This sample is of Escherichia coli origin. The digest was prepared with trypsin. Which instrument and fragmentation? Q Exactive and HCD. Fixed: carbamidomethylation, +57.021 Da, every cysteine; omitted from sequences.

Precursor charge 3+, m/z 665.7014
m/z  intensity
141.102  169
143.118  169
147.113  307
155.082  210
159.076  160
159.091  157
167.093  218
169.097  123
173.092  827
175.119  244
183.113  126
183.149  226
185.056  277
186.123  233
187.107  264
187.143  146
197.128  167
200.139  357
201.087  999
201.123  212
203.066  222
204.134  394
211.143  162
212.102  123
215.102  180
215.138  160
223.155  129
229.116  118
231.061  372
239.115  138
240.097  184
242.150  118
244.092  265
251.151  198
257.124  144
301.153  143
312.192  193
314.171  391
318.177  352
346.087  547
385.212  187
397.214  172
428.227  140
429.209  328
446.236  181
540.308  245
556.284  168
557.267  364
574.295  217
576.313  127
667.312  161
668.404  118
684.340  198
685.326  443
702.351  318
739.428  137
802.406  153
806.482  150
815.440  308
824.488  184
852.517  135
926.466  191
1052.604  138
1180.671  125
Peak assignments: {"y1": 147.113, "a2": 173.092, "int PL-CO": 183.149, "y2-H2O": 186.123, "y2-NH3": 187.107, "int LT-CO": 187.143, "int LT-H2O": 197.128, "int AK": 200.139, "b2": 201.087, "int LD-CO": 201.123, "y2": 204.134, "int PL": 211.143, "int LT": 215.138, "int LD": 229.116, "int QL": 242.150, "int DQ": 244.092, "int QQ": 257.124, "y3-NH3": 301.153, "int PLT": 312.192, "b3": 314.171, "y3": 318.177, "b4": 385.212, "y4-H2O": 428.227, "y4-NH3": 429.209, "y4": 446.236, "y5-NH3": 557.267, "y5": 574.295, "y6-NH3": 685.326, "y6": 702.351, "b8-H2O": 806.482, "y7": 815.440, "b8": 824.488, "y8-NH3": 926.466, "b10": 1052.604}
Ranking:
  AELAKPLTLDQLQQQNGK	high
Modified residues: none
Molecular formula: C86H147N25O29
Explained intensity: 62%
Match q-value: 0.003
Organism: Escherichia coli
Observed mass: 1994.082 Da